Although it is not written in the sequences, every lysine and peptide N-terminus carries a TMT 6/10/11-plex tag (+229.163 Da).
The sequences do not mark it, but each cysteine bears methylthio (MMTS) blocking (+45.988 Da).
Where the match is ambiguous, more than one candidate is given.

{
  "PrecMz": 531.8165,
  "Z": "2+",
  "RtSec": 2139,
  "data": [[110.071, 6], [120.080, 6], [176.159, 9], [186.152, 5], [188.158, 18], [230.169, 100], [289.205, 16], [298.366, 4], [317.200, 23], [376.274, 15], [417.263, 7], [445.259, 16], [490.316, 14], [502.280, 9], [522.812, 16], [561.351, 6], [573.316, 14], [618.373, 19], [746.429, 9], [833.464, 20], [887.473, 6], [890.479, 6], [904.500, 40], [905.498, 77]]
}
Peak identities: y1 = 376.27, y3 = 490.32, y4 = 561.35, y5 = 618.37, y6 = 746.43, b1 = 317.20, b2 = 445.26, b3 = 502.28, b4 = 573.32, a1 = 289.21, a2 = 417.26, precursor-H2O++ = 522.81, whole tag = 230.17
Sequence: SQGAGGK
Probability correct: 99%
Modifications: only the fixed ones; Calculated mass: 1061.6235 Da; Matched intensity: 57%; Bond coverage: 5 of 6; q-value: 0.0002; Neutral mass: 1061.618 Da

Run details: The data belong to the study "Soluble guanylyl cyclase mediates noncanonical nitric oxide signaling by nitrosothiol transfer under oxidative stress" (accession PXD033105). Species listed for the study: Mus musculus and Rattus norvegicus. The digest was prepared with trypsin. The data come from Q Exactive HF.